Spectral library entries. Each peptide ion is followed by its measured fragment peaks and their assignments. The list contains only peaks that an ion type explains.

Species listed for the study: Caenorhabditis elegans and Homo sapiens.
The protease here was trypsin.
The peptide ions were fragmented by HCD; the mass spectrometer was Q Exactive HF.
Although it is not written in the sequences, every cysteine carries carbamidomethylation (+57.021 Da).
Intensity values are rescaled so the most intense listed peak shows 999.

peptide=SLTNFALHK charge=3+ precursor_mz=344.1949
74.0607 272 y1^2+
84.0814 113 imm. K-17
86.0971 951 imm. L/I
87.0560 117 imm. N
110.0717 284 imm. H
120.0811 359 imm. F
129.1023 131 y1-18
130.0864 117 y1-17
147.1129 147 y1
157.1337 348 internal AL-28
173.1286 999 a2
185.1280 57 internal AL
187.1446 124 internal LT-28
201.1236 153 b2
215.1393 73 internal LT
216.0983 179 internal TN
251.1503 122 internal LH
266.1616 140 y2-18
284.1710 225 y2
322.1870 61 internal ALH
397.2555 88 y3
468.2920 116 y4
615.3602 93 y5
Assignment confidence: 99%

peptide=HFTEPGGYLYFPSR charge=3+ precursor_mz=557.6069
120.0811 392 imm. F
136.0759 999 imm. Y
155.0816 84 internal PG
175.1194 331 y1
227.1019 80 internal EP
285.1339 151 b2
342.1766 126 y3-17
359.2041 304 y3
506.2725 300 y4
515.2224 141 b4
669.3365 470 y5
726.3192 188 b7
782.4228 139 y6
889.3835 130 b8
Assignment confidence: 99%